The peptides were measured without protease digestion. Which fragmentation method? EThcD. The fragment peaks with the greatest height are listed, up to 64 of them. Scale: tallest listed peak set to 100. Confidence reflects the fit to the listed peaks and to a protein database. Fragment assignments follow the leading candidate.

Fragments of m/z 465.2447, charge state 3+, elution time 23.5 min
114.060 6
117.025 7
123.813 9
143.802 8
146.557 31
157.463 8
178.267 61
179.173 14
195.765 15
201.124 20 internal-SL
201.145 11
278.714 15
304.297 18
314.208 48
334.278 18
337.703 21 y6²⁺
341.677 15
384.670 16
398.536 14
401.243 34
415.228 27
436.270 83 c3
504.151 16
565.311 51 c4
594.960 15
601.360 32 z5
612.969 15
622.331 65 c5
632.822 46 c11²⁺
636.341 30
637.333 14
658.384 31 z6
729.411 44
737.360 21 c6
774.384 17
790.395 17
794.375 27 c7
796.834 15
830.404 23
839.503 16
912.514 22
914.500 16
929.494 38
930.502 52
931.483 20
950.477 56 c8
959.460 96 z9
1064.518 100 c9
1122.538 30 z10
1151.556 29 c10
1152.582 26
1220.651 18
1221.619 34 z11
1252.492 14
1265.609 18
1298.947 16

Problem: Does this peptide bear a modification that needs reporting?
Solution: Nope.

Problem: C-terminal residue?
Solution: Lysine, K.

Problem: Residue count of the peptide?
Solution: Length: 12 residues.

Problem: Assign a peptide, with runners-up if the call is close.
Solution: RVYEGDGRNSLK (99%)

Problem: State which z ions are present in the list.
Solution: z5, z6, z9, z10 and z11.